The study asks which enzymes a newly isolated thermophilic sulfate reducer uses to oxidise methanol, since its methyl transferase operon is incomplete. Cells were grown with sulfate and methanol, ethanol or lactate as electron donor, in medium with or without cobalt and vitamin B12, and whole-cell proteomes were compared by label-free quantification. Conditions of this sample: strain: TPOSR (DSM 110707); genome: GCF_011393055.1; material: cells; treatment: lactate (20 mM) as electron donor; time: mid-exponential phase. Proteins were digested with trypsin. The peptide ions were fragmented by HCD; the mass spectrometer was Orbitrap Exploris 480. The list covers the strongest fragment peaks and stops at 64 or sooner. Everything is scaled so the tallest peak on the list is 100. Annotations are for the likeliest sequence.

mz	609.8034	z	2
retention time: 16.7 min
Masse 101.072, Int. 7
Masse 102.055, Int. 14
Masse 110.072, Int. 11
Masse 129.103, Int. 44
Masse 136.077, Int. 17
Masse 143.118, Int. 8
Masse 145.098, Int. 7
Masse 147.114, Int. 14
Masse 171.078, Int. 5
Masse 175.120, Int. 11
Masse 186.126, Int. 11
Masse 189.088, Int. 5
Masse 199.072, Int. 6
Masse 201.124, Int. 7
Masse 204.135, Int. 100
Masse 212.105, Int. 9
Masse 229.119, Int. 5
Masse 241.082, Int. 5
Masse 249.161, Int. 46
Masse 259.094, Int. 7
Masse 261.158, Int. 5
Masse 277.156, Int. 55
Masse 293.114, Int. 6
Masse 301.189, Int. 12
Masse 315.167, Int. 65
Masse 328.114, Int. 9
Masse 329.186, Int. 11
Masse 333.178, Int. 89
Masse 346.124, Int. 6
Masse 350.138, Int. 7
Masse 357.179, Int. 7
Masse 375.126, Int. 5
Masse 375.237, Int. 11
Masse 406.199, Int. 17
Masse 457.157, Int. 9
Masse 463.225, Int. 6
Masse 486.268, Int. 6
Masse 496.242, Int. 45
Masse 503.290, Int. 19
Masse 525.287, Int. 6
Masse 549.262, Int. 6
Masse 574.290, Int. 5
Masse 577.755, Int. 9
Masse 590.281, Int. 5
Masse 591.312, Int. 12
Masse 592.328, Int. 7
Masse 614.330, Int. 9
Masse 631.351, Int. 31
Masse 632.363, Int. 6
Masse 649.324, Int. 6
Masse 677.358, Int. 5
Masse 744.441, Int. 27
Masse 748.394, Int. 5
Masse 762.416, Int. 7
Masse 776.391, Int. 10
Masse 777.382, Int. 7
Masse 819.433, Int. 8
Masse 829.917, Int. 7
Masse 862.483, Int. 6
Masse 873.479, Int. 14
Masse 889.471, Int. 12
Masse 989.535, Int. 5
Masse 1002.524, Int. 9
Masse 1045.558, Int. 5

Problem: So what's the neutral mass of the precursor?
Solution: Applying (m/z − 1.00728) × 2 yields 1217.592 Da.

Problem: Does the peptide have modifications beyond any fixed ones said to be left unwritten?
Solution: None.

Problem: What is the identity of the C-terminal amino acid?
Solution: R = arginine.

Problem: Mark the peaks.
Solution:
631.351  y5
744.441  y6
503.290  y4
873.479  y7
102.055  a1
175.120  y1
375.237  y3
614.330  y5-17
328.114  b3-18
1002.524  y8
457.157  b4-18
101.072  immonium Q
486.268  y4-17
199.072  b2-18
346.124  b3
189.088  a2

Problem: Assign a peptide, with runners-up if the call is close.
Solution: ESEELQQSLR 0.99

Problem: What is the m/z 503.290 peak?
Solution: You are looking at y4 at m/z 503.290, which corresponds to the last 4 residues (QSLR), charge 1+.